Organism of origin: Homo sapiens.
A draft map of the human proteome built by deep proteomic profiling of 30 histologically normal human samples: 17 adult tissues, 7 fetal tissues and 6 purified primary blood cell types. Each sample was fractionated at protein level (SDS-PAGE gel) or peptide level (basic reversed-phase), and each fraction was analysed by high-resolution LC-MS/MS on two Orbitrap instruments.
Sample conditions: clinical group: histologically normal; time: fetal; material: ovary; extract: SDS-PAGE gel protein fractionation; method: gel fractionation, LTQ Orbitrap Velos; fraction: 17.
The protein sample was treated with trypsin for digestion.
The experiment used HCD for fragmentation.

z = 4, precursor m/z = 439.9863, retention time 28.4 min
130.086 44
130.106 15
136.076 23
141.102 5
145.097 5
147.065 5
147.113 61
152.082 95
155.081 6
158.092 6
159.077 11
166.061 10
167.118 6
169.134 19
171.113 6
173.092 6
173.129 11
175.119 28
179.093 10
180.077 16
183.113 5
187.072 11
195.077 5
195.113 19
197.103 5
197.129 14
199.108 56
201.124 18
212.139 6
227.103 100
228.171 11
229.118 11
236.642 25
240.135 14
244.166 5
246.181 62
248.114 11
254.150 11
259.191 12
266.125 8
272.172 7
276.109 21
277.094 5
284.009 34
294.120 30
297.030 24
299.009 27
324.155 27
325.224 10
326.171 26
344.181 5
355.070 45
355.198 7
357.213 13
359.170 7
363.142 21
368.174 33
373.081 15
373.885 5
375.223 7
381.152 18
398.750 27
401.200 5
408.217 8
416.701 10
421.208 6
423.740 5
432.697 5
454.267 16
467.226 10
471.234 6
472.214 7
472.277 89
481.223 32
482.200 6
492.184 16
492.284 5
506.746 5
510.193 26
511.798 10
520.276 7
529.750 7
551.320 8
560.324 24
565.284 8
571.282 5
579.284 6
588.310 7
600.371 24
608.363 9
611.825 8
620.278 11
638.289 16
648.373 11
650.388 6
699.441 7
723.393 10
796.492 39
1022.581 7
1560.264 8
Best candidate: [+42.0106]-HNSEKPPEPVKPEVK (confidence 99%)
Modified residues: acetylation on the N-terminus
Molecular formula: C78H125N21O25
Calculated mass: 1755.9155 Da
Error: +0.3 ppm
Intensity explained: 71%
Protein: Cysteine and histidine-rich domain-containing protein 1 (CHORDC1, Q9UHD1)
Position in protein: 64-78
Taxon: Homo sapiens
Order taken from the database: none
Ions assigned: 130.086 [y1-NH3]; 147.113 [y1]; 152.082 [a1]; 167.118 [internal PP-CO]; 169.134 [internal PV-CO]; 180.077 [b1]; 195.113 [internal PP]; 197.129 [internal PV]; 199.108 [internal PE-CO]; 201.124 [internal EV-CO]; 227.103 [internal PE]; 228.171 [y2-H2O]; 229.118 [internal EV]; 236.642 [y4++]; 246.181 [y2]; 266.125 [a2]; 276.109 [b2-H2O]; 277.094 [b2-NH3]; 294.120 [b2]; 324.155 [internal PPE]; 325.224 [internal PVK]; 326.171 [internal EPV]; 355.198 [internal EKP]; 357.213 [y3-H2O]; 359.170 [b6-H2O++]; 363.142 [b3-H2O]; 368.174 [b6++]; 373.885 [y10+++]; 375.223 [y3]; 381.152 [b3]; 398.750 [y7++]; 416.701 [b7++]; 421.208 [internal PPEP]; 454.267 [y4-H2O]; 472.214 [b8-H2O++]; 472.277 [y4]; 481.223 [b8++]; 482.200 [a4]; 492.184 [b4-H2O]; 510.193 [b4]; 511.798 [y9++]; 520.276 [internal PPEPV]; 529.750 [b9++]; 551.320 [y10-H2O++]; 560.324 [y10++]; 579.284 [b10++]; 600.371 [y5]; 620.278 [b5-H2O]; 638.289 [b5]; 648.373 [internal PPEPVK]; 650.388 [internal PVKPEV]; 699.441 [y6]; 796.492 [y7]; 1022.581 [y9]